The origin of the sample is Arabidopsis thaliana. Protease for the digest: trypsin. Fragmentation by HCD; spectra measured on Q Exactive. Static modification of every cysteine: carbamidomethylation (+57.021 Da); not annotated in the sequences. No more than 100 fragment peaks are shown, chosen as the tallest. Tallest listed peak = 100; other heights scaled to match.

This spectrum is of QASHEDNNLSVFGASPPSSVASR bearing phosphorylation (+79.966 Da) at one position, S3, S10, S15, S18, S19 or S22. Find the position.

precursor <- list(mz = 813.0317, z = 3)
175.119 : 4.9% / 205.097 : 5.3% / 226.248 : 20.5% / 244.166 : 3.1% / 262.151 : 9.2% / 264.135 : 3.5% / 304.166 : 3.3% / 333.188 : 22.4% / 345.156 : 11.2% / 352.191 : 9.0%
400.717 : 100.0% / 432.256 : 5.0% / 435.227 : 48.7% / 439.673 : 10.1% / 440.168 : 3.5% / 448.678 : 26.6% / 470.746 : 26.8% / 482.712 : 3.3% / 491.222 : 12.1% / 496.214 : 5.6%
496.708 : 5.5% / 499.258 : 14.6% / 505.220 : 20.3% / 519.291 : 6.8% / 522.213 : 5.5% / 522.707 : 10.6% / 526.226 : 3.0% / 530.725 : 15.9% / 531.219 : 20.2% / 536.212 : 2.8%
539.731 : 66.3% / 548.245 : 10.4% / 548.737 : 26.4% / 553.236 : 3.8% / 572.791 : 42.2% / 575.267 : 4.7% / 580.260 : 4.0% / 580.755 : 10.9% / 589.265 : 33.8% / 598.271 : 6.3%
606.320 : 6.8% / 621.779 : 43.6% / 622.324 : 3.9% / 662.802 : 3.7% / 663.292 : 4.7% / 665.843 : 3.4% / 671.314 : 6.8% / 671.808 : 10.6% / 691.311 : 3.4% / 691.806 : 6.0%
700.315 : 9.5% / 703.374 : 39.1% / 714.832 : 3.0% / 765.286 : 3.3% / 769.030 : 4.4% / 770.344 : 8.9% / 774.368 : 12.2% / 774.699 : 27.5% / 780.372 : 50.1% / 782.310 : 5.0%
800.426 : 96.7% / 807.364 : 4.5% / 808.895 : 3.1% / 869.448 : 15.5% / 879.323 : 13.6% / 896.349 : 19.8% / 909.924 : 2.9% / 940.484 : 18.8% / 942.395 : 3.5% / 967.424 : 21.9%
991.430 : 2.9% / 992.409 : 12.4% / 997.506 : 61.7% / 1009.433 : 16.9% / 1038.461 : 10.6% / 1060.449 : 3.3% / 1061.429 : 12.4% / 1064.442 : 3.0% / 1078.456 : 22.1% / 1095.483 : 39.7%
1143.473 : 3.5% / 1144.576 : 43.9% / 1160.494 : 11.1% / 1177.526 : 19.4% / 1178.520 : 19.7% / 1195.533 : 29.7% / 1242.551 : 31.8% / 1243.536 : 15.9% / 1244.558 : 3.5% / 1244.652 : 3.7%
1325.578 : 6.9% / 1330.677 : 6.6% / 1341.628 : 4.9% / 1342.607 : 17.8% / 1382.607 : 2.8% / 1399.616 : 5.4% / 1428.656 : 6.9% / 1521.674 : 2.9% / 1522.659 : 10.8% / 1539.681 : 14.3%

There is a fit between y8²⁺ at 400.717, y7 at 703.374 and y8 at 800.426 and S15, and none between y8²⁺ at 400.717, y7 at 703.374 and y8 at 800.426 and S18. Putting the modification on S15 matches y8²⁺ at 400.717, y7 at 703.374 and y8 at 800.426; putting it on S19 does not. The evidence from y12²⁺ at 621.779, y11 at 1095.483 and y12 at 1242.551 fits S15 and not S10. The answer is S15, corresponding to QASHEDNNLSVFGAS(+79.97)PPSSVASR.

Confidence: firm
Ion assignments: 175.119: y1 | 262.151: y2 | 333.188: y3 | 432.256: y4 | 519.291: y5 | 606.320: y6 | 703.374: y7 | 352.191: y7²⁺ | 800.426: y8 | 400.717: y8²⁺ | 967.424: y9 | 1038.461: y10 | 1095.483: y11 | 548.245: y11²⁺ | 1242.551: y12 | 621.779: y12²⁺ | 1341.628: y13 | 671.314: y13²⁺ | 1428.656: y14 | 714.832: y14²⁺ | 553.236: b5 | 782.310: b7 | 896.349: b8 | 448.678: b8²⁺ | 1009.433: b9 | 505.220: b9²⁺ | 548.737: b10²⁺ | 1195.533: b11 | 598.271: b11²⁺ | 1342.607: b12 | 671.808: b12²⁺ | 1399.616: b13 | 700.315: b13²⁺ | 869.448: y9-H3PO4 | 435.227: y9-H3PO4²⁺ | 940.484: y10-H3PO4 | 470.746: y10-H3PO4²⁺ | 997.506: y11-H3PO4 | 499.258: y11-H3PO4²⁺ | 1144.576: y12-H3PO4 | 572.791: y12-H3PO4²⁺ | 622.324: y13-H3PO4²⁺ | 1330.677: y14-H3PO4 | 665.843: y14-H3PO4²⁺ | 536.212: b5-NH3 | 765.286: b7-NH3 | 879.323: b8-NH3 | 439.673: b8-H2O²⁺ | 440.168: b8-NH3²⁺ | 991.430: b9-H2O | 992.409: b9-NH3 | 496.214: b9-H2O²⁺ | 496.708: b9-NH3²⁺ | 1078.456: b10-H2O | 539.731: b10-H2O²⁺ | 1177.526: b11-H2O | 589.265: b11-H2O²⁺ | 1325.578: b12-NH3 | 662.802: b12-H2O²⁺ | 663.292: b12-NH3²⁺ | 1382.607: b13-NH3 | 691.311: b13-H2O²⁺ | 691.806: b13-NH3²⁺ | 1539.681: b15-H3PO4 | 770.344: b15-H3PO4²⁺ | 780.372: parent-H3PO4³⁺ | 205.097: internal-FG | 304.166: internal-VFG | 1178.520: b11-H2O isotope